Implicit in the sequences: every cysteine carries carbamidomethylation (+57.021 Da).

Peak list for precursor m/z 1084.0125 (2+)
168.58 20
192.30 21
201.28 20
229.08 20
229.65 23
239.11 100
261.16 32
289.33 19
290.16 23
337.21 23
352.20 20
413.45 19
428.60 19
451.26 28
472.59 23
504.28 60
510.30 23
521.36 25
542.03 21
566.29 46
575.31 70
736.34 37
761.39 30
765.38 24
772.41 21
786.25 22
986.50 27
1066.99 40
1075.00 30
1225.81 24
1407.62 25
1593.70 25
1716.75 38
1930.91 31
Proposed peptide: HTIVDENSNGNGPAWASGVNK (confidence 90%)
Elemental formula: C91H139N29O33; Theoretical neutral mass: 2166.0090 Da; Precursor error: +0.7 ppm; Measured neutral mass: 2166.010 Da; Order not fixed by the main ion series: H1-T2, E6-N11, G12-A14, S17-V19, N20-K21
Interpreted peaks:
168.58 20 n/a
192.30 21 n/a
201.28 20 n/a
229.08 20 n/a
229.65 23 n/a
239.11 100 b2
261.16 32 y2
289.33 19 n/a
290.16 23 n/a
337.21 23 n/a
352.20 20 b3
413.45 19 n/a
428.60 19 n/a
451.26 28 b4
472.59 23 n/a
504.28 60 y5
510.30 23 n/a
521.36 25 n/a
542.03 21 n/a
566.29 46 b5
575.31 70 y6
736.34 37 n/a
761.39 30 y7
765.38 24 n/a
772.41 21 n/a
786.25 22 n/a
986.50 27 y10
1066.99 40 n/a
1075.00 30 p-18^2
1225.81 24 n/a
1407.62 25 n/a
1593.70 25 n/a
1716.75 38 y17
1930.91 31 n/a

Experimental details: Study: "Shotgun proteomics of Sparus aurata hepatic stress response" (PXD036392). The sample comes from Sparus aurata. Experimental condition: material: liver; trial: net handling; time: 45 days. The digesting enzyme was trypsin. Recorded on Q Exactive.